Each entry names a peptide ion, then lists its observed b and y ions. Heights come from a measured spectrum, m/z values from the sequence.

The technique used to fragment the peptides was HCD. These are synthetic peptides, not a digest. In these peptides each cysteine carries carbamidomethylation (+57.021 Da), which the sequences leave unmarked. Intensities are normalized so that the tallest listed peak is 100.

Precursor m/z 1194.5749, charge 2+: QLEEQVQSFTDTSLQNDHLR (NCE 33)
```text
{175.119, 46} [y1]
{242.150, 36} [b2]
{288.203, 19} [y2]
{371.193, 35} [b3]
{425.262, 100} [y3]
{500.235, 59} [b4]
{540.289, 9} [y4]
{628.294, 36} [b5]
{654.332, 37} [y5]
{727.362, 21} [b6]
{782.390, 38} [y6]
{895.474, 21} [y7]
{982.506, 33} [y8]
{1083.554, 66} [y9]
{1198.581, 22} [y10]
{1299.629, 50} [y11]
{1446.697, 20} [y12]
{1533.729, 38} [y13]
```

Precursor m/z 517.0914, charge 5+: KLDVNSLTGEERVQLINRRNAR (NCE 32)
```text
{175.119, 24} [y1]
{242.186, 3} [b2]
{246.156, 2} [y2]
{285.666, 2} [b5²⁺]
{329.182, 3} [b6²⁺]
{357.213, 4} [b3]
{360.199, 1} [y3]
{385.724, 1} [b7²⁺]
{436.248, 2} [b8²⁺]
{456.282, 6} [b4]
{465.952, 1} [y11³⁺]
{508.966, 9} [y12³⁺]
{529.280, 40} [b10²⁺]
{551.980, 4} [y13³⁺]
{570.325, 7} [b5]
{570.987, 38} [y14³⁺]
{593.801, 4} [b11²⁺]
{599.335, 25} [b16³⁺]
{604.670, 100} [y15³⁺]
{637.350, 1} [b17³⁺]
{642.364, 13} [y16³⁺]
{657.357, 16} [b6]
{671.375, 10} [y17³⁺]
{709.389, 10} [y18³⁺]
{742.412, 3} [y19³⁺]
{770.441, 2} [b7]
{780.755, 2} [y20³⁺]
```

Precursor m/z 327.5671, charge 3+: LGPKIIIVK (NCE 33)
```text
{147.113, 100} [y1]
{171.113, 14} [b2]
{180.136, 1} [y3²⁺]
{246.181, 68} [y2]
{268.166, 3} [b3]
{359.265, 29} [y3]
{368.260, 17} [b7²⁺]
{396.261, 62} [b4]
{405.794, 4} [y7²⁺]
{434.305, 7} [y8²⁺]
{472.349, 16} [y4]
{509.345, 74} [b5]
{585.433, 14} [y5]
{622.429, 31} [b6]
{713.528, 11} [y6]
```

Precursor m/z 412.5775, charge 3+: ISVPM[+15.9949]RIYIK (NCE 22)
```text
{147.113, 3} [y1]
{201.123, 8} [b2]
{260.197, 1} [y2]
{468.770, 51} [y7²⁺]
{518.305, 34} [y8²⁺]
{561.821, 100} [y9²⁺]
{936.534, 3} [y7]
```

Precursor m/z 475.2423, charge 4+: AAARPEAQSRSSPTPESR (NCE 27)
```text
{143.081, 11} [b2]
{175.119, 2} [y1]
{244.627, 37} [y4²⁺]
{262.151, 15} [y2]
{298.661, 1} [b6²⁺]
{334.180, 2} [b7²⁺]
{391.194, 12} [y3]
{398.209, 2} [b8²⁺]
{404.874, 11} [b12³⁺]
{437.225, 2} [b13³⁺]
{470.908, 3} [b14³⁺]
{488.246, 100} [y4]
{552.276, 4} [y10²⁺]
{562.284, 3} [y15³⁺]
{563.292, 3} [b11²⁺]
{585.963, 76} [y16³⁺]
{589.294, 4} [y5]
{596.315, 3} [b6]
{606.808, 100} [b12²⁺]
{609.642, 46} [y17³⁺]
{616.305, 3} [y11²⁺]
{651.823, 2} [y12²⁺]
{667.352, 2} [b7]
{705.858, 35} [b14²⁺]
{764.871, 2} [y14²⁺]
```

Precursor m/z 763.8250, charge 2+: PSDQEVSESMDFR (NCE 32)
```text
{175.119, 29} [y1]
{185.092, 15} [b2]
{300.119, 24} [b3]
{322.187, 100} [y2]
{428.178, 16} [b4]
{437.214, 6} [y3]
{557.220, 30} [b5]
{655.287, 22} [y5]
{656.289, 11} [b6]
{784.329, 13} [y6]
{871.361, 73} [y7]
{872.363, 16} [b8]
{970.430, 53} [y8]
{1099.472, 28} [y9]
{1227.531, 21} [y10]
{1342.558, 20} [y11]
{1429.590, 23} [y12]
```

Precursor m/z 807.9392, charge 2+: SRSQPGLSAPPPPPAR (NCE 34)
```text
{175.119, 68} [y1]
{244.140, 19} [b2]
{331.172, 16} [b3]
{440.262, 16} [y4]
{442.733, 16} [b9²⁺]
{459.231, 19} [b4]
{491.259, 39} [b10²⁺]
{537.314, 23} [y5]
{539.786, 26} [b11²⁺]
{588.312, 16} [b12²⁺]
{731.420, 100} [y7]
{802.457, 23} [y8]
{884.458, 84} [b9]
{889.489, 42} [y9]
{981.511, 26} [b10]
{1059.595, 16} [y11]
{1078.564, 19} [b11]
{1156.647, 84} [y12]
{1371.738, 29} [y14]
{1440.759, 19} [b15]
```

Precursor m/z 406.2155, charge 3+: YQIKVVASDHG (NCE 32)
```text
{213.098, 72} [y2]
{292.129, 58} [b2]
{293.135, 9} [y6²⁺]
{316.692, 3} [b5²⁺]
{328.125, 19} [y3]
{405.213, 15} [b3]
{406.717, 13} [y8²⁺]
{415.157, 47} [y4]
{463.259, 3} [y9²⁺]
{486.194, 100} [y5]
{533.308, 4} [b4]
{585.263, 67} [y6]
{632.377, 19} [b5]
{684.331, 48} [y7]
{812.426, 15} [y8]
```

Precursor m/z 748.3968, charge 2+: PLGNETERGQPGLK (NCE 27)
```text
{147.113, 22} [y1]
{211.144, 18} [b2]
{260.197, 7} [y2]
{268.166, 19} [b3]
{382.208, 7} [b4]
{414.271, 100} [y4]
{511.251, 10} [b5]
{541.765, 8} [b10²⁺]
{599.351, 6} [y6]
{618.802, 39} [b12²⁺]
{643.328, 50} [y12²⁺]
{675.344, 53} [b13²⁺]
{699.870, 20} [y13²⁺]
{755.452, 12} [y7]
{884.495, 5} [y8]
{897.442, 7} [b8]
{985.543, 14} [y9]
{1082.522, 83} [b10]
{1114.585, 9} [y10]
{1228.628, 6} [y11]
{1236.597, 9} [b12]
{1285.650, 28} [y12]
{1349.681, 14} [b13]
```

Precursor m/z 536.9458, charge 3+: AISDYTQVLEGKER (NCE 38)
```text
{175.119, 23} [y1]
{185.128, 28} [b2]
{272.160, 2} [b3]
{304.162, 7} [y2]
{366.206, 3} [y6²⁺]
{415.740, 4} [y7²⁺]
{432.257, 4} [y3]
{479.769, 2} [y8²⁺]
{489.278, 51} [y4]
{530.293, 17} [y9²⁺]
{611.825, 8} [y10²⁺]
{618.321, 50} [y5]
{669.338, 2} [y11²⁺]
{712.854, 11} [y12²⁺]
{731.405, 100} [y6]
{830.473, 78} [y7]
{958.532, 43} [y8]
{1059.579, 32} [y9]
{1222.643, 5} [y10]
```

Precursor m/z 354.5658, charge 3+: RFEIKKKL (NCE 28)
```text
{132.102, 11} [y1]
{258.697, 6} [y4²⁺]
{260.197, 17} [y2]
{304.177, 22} [b2]
{315.239, 28} [y5²⁺]
{388.292, 20} [y3]
{401.750, 16} [b6²⁺]
{433.219, 100} [b3]
{465.798, 23} [b7²⁺]
{516.387, 28} [y4]
{546.303, 13} [b4]
{629.471, 1} [y5]
{674.398, 22} [b5]
{802.493, 14} [b6]
```

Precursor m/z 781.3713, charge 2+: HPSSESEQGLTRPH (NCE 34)
```text
{156.077, 2} [y1]
{235.119, 100} [b2]
{253.130, 10} [y2]
{322.151, 2} [b3]
{409.231, 2} [y3]
{510.278, 4} [y4]
{620.799, 2} [y11²⁺]
{623.362, 2} [y5]
{655.310, 2} [b12²⁺]
{664.315, 2} [y12²⁺]
{680.384, 9} [y6]
{703.837, 14} [b13²⁺]
{712.842, 25} [y13²⁺]
{808.442, 9} [y7]
{937.485, 5} [y8]
{1024.517, 11} [y9]
{1153.560, 5} [y10]
{1240.592, 16} [y11]
{1309.613, 17} [b12]
{1327.624, 30} [y12]
{1406.666, 2} [b13]
{1424.676, 18} [y13]
```

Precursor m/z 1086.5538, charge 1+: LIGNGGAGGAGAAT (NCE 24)
```text
{390.198, 2} [y5]
{398.240, 2} [b4]
{447.220, 4} [y6]
{455.261, 2} [b5]
{504.241, 26} [y7]
{512.283, 2} [b6]
{575.278, 17} [y8]
{583.320, 18} [b7]
{632.300, 17} [y9]
{640.341, 9} [b8]
{689.321, 33} [y10]
{697.363, 11} [b9]
{768.400, 46} [b10]
{803.364, 12} [y11]
{825.421, 20} [b11]
{860.386, 87} [y12]
{896.458, 73} [b12]
{967.496, 100} [b13]
{973.470, 5} [y13]
```

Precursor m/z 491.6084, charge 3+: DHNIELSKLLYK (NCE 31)
```text
{147.113, 79} [y1]
{253.093, 100} [b2]
{310.176, 50} [y2]
{332.723, 5} [y5²⁺]
{367.136, 50} [b3]
{376.239, 18} [y6²⁺]
{423.260, 29} [y3]
{432.781, 22} [y7²⁺]
{469.241, 4} [b8²⁺]
{480.220, 57} [b4]
{497.303, 5} [y8²⁺]
{525.783, 15} [b9²⁺]
{536.344, 52} [y4]
{553.845, 8} [y9²⁺]
{582.325, 9} [b10²⁺]
{609.263, 89} [b5]
{610.866, 24} [y10²⁺]
{664.439, 30} [y5]
{722.347, 32} [b6]
{751.471, 55} [y6]
{809.379, 18} [b7]
{864.555, 29} [y7]
{937.474, 4} [b8]
{993.598, 25} [y8]
```